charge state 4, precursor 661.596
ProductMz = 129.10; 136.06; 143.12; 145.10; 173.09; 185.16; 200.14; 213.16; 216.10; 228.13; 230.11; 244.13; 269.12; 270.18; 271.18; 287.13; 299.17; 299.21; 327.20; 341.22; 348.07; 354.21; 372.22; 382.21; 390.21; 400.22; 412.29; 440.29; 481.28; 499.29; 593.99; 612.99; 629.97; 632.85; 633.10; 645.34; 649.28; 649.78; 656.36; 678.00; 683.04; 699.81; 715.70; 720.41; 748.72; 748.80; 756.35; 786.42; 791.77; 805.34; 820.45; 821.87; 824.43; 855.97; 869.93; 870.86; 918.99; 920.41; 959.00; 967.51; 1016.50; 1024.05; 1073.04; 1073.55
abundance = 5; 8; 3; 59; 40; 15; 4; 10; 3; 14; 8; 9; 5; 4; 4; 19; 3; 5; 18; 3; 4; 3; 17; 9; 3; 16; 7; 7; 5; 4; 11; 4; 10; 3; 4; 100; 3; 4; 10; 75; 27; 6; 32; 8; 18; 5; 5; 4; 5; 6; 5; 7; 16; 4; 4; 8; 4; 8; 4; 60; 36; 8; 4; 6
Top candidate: TAGGIVLPGS(+79.97)AAEKPNRGEVVAVGTGR
P(correct): 90%
PTMs: phosphorylation on S10
Chemical formula: C109H188N35O39P
Monoisotopic mass: 2642.3541 Da
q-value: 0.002
Protein match: Co-chaperonin GroES (groES, P30720)
Residues: 21-47
Species: Pseudomonas aeruginosa
Neutral mass: 2642.355 Da
Residues whose order the peaks leave open: T1-A2, P8-S10, A12-E13, P15-V23, G24-R27
Peak assignments: y4+ at 390.21, y13++ at 656.36, y14++ at 720.41, y16++ at 820.45, y17++ at 855.97, y20++ at 1016.50, y20+++ at 678.00, y21++ at 1073.04, y21+++ at 715.70, y22+++ at 748.72, y23+++ at 786.42, y25+++ at 824.43, b2+ at 173.09, b3+ at 230.11, b4+ at 287.13, b5+ at 400.22, b6+ at 499.29, y19-H3PO4++ at 918.99, y20-H3PO4++ at 967.51, y21-H3PO4++ at 1024.05, b4-H2O+ at 269.12, b5-H2O+ at 382.21, b6-H2O+ at 481.28, b18-H2O++ at 869.93, a2+ at 145.10, a5+ at 372.22, internal-IV-CO at 185.16, internal-IV at 213.16, internal-GTG at 216.10, internal-GGI at 228.13, internal-GIV at 270.18, internal-AGGI at 299.17, internal-GGIV at 327.20, y21++ isotope at 1073.55

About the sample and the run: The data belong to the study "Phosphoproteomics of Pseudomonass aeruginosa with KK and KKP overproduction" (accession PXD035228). The sample analysed here came from Pseudomonas aeruginosa PAO1. Sample conditions: strain: PAO1; genotype: overexpression of pfkA-pfkB-pfpC (KKP) from pHERD20T; treatment: L-arabinose induction; medium: LB with ampicillin. Protein digestion was performed with trypsin. The mass spectrometer used was Q Exactive HF, with HCD as the fragmentation method.